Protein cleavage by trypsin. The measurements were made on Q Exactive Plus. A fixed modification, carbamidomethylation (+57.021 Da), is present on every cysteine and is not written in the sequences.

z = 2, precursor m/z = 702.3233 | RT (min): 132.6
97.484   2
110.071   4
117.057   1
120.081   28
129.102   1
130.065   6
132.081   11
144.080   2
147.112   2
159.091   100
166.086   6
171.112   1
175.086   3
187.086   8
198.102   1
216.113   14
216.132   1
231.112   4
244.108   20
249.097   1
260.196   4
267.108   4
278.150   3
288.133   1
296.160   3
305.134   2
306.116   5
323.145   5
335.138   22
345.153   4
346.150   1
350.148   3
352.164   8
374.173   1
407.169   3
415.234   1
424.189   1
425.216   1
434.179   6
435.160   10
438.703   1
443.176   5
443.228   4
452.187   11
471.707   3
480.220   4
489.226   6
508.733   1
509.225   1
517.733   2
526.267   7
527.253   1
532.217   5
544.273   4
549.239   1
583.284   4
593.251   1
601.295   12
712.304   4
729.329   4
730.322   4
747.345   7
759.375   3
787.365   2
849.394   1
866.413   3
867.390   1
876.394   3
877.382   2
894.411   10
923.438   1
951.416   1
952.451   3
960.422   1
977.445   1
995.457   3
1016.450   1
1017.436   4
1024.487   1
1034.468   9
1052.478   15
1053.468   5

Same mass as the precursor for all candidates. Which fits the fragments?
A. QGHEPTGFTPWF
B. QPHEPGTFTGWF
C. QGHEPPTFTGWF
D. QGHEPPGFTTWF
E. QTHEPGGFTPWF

Option C. Ion types: b and y; matched: 7 for A, 7 for B, 11 for C, 8 for D and 3 for E.

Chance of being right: 0.99
Peak identities:
y(1)+	166.086
y(2)+	352.164
y(8)+	952.451
b(3)+	323.145
b(4)+	452.187
b(5)+	549.239
b(7)+	747.345
b(7)++	374.173
b(8)+	894.411
b(9)+	995.457
b(10)+	1052.478
b(3)-H2O+	305.134
b(3)-NH3+	306.116
b(4)-H2O+	434.179
b(4)-NH3+	435.160
b(5)-NH3+	532.217
b(7)-H2O+	729.329
b(7)-NH3+	730.322
b(8)-H2O+	876.394
b(8)-NH3+	877.382
b(8)-H2O++	438.703
b(9)-H2O+	977.445
b(9)-H2O++	489.226
b(10)-H2O+	1034.468
b(10)-H2O++	517.733
a(4)+	424.189
a(8)+	866.413
a(10)+	1024.487
internal GW-CO	216.113
internal GW	244.108
internal HE-H2O	249.097
internal HE	267.108
internal PPT-H2O	278.150
internal PPT	296.160
internal TGW	345.153
internal PPTF	443.228
internal PPTFT	544.273
internal PPTFTG	601.295
immonium H	110.071
immonium F	120.081
immonium W	159.091